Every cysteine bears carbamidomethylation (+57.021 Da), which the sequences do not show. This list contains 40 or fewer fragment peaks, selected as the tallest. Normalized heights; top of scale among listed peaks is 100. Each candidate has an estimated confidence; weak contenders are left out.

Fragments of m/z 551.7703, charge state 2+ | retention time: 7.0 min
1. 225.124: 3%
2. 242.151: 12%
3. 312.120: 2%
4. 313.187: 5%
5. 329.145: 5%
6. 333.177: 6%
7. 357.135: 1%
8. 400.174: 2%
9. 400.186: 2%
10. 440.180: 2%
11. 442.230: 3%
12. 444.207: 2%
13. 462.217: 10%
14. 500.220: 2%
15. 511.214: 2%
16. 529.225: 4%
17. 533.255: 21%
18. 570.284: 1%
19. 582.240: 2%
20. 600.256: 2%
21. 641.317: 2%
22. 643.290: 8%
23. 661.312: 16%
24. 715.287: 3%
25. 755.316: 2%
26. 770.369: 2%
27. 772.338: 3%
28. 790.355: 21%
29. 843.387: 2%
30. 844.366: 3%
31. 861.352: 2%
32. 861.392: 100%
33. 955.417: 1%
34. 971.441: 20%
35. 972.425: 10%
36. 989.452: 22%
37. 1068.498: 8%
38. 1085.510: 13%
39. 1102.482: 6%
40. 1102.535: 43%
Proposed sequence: LQAEQAEADK
Match probability: 0.99
Molecular formula: C45H75N13O19; Calculated monoisotopic mass: 1101.5302 Da; Mass error: -3.8 ppm; Share of listed intensity explained: 83%; Bond coverage: 7 of 9; Protein match: Flotillin-like protein FloA (floA, B2UQ16); Organism: Akkermansia muciniphila; Stretches of unproven order: A8-K10
Marked peaks:
- 333.177: y3
- 462.217: y4
- 533.255: y5
- 661.312: y6
- 790.355: y7
- 861.392: y8
- 989.452: y9
- 242.151: b2
- 313.187: b3
- 442.230: b4
- 570.284: b5
- 641.317: b6
- 770.369: b7
- 444.207: y4-H2O
- 772.338: y7-H2O
- 843.387: y8-H2O
- 844.366: y8-NH3
- 971.441: y9-H2O
- 972.425: y9-NH3
- 225.124: b2-NH3
- 1102.535: precursor
- 329.145: int(QAE)

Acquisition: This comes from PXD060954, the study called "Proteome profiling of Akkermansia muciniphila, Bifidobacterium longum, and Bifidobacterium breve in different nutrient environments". organism=Akkermansia muciniphila ATCC BAA-835. Sample conditions: strain: ATCC BAA-835; treatment: monoculture; medium: BHI base medium; material: cell pellet; time: 24 h. Proteolytic enzyme: trypsin. The instrument was timsTOF Pro.